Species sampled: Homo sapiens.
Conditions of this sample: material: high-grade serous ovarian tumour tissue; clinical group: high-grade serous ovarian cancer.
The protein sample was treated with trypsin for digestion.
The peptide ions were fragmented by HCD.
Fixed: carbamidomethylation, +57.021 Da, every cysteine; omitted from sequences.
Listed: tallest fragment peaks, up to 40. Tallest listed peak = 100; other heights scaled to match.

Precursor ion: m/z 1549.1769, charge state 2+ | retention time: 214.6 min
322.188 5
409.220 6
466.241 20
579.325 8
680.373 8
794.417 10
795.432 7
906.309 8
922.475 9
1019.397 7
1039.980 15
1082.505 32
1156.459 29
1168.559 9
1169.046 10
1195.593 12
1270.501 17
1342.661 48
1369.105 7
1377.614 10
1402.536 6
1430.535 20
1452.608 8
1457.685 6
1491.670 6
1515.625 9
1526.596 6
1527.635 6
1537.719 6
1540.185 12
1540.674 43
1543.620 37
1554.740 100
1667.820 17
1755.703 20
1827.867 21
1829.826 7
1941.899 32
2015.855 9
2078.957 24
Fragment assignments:
| m/z | ion |
|---|---|
| 322.188 | y2 |
| 409.220 | y3 |
| 466.241 | y4 |
| 579.325 | y5 |
| 680.373 | y6 |
| 794.417 | y7 |
| 906.309 | b8 |
| 922.475 | y8 |
| 1019.397 | b9 |
| 1039.980 | y17²⁺ |
| 1082.505 | y9 |
| 1156.459 | b10 |
| 1168.559 | y20²⁺ |
| 1195.593 | y10 |
| 1270.501 | b11 |
| 1342.661 | y11 |
| 1369.105 | y23-NH3²⁺ |
| 1377.614 | y23²⁺ |
| 1402.536 | a12 |
| 1430.535 | b12 |
| 1457.685 | y12 |
| 1491.670 | y25²⁺ |
| 1515.625 | a13 |
| 1526.596 | b13-NH3 |
| 1537.719 | y13-NH3 |
| 1540.185 | parent-H2O²⁺ |
| 1540.674 | parent-NH3²⁺ |
| 1543.620 | b13 |
| 1554.740 | y13 |
| 1667.820 | y14 |
| 1755.703 | b15 |
| 1827.867 | y15 |
| 1941.899 | y16 |
| 2015.855 | b17 |
| 2078.957 | y17 |
Peptide call: DIDECESGIHNCLPDFICQNTLGSFR (99%)
PTMs: only the fixed ones | Formula: C129H197N37O46S3 | Theoretical neutral mass: 3096.3376 Da | Bonds covered: 20 of 25 | From protein: Fibulin-1 (FBLN1, P23142) | Residues: 262-287 | Observed mass: 3096.339 Da | Stretches of unproven order: I2-D3, E4-E6, S7-G8, F25-R26